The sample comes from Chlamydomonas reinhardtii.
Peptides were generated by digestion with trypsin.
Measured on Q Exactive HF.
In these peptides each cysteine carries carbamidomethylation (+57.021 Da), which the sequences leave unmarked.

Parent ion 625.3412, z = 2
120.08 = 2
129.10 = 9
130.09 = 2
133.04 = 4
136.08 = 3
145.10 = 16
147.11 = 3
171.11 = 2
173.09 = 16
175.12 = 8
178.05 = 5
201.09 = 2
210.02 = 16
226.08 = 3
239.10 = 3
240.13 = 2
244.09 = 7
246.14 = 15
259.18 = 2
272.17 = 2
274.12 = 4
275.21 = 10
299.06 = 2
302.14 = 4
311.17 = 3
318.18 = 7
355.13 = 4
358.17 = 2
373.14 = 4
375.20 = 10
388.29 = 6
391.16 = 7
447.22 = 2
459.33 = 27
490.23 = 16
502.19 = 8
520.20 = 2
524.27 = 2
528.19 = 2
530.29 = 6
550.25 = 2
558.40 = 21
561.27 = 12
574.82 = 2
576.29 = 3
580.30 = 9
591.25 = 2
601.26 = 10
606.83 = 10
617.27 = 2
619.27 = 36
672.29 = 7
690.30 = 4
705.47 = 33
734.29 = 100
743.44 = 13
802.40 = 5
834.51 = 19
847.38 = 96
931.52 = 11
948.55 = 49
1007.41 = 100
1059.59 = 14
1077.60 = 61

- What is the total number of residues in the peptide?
  11 residues.

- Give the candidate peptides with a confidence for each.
  TAENEFVALKK - 99%

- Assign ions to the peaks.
  147.11 (y1), 275.21 (y2), 388.29 (y3), 459.33 (y4), 558.40 (y5), 705.47 (y6), 834.51 (y7), 948.55 (y8), 1077.60 (y9), 574.82 (y10++), 173.09 (b2), 302.14 (b3), 129.10 (y1-H2O), 130.09 (y1-NH3), 931.52 (y8-NH3), 1059.59 (y9-H2O), 530.29 (y9-H2O++), 528.19 (b5-NH3), 145.10 (a2), 318.18 (int(FVA)), 355.13 (int(ENE-H2O)), 373.14 (int(ENE)), 391.16 (int(NEF)), 447.22 (int(EFVA)), 490.23 (int(NEFV)), 520.20 (int(ENEF)), 120.08 (immonium F)

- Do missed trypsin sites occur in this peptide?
  1, on the C-terminal side of K10.

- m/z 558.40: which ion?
  m/z 558.40 is assigned as y5, that is, the last 5 residues (VALKK), charge 1+.